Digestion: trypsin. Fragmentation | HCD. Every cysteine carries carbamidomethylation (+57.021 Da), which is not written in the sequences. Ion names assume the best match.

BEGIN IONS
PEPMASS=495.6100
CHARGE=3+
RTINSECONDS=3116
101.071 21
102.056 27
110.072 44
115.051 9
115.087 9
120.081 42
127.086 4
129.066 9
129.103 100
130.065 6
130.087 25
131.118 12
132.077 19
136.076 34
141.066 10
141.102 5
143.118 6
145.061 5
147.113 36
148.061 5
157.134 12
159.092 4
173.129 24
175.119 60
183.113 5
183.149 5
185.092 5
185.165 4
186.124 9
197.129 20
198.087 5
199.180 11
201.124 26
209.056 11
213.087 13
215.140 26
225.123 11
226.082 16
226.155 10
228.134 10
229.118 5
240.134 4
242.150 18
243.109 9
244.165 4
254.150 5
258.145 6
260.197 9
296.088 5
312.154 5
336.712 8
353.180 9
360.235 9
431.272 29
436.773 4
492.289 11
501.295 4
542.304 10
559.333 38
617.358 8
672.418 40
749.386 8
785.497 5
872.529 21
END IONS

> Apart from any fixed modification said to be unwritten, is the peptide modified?
No, none to report.

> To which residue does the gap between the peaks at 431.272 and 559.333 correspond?
Measured gap 128.061 versus residue mass 128.059: a match to glutamine (Q).

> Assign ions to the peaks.
m/z 101.071: immonium Q
m/z 102.056: immonium E
m/z 175.119: y1
m/z 226.082: b2-NH3
m/z 243.109: b2
m/z 336.712: y6++
m/z 360.235: y3
m/z 431.272: y4
m/z 436.773: y8++
m/z 492.289: y9-NH3++
m/z 542.304: y5-NH3
m/z 559.333: y5
m/z 672.418: y6
m/z 785.497: y7
m/z 872.529: y8

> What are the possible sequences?
NQELQSIIQAGKR
Certainty: very high, 99%
Could also be: n/a

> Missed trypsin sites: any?
Uncut after K12; total 1.

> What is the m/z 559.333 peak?
The ion observed at m/z 559.333 is y5. It represents the last 5 residues (QAGKR), charge 1+.

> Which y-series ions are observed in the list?
y1, y3, y4, y5, y6, y7 and y8.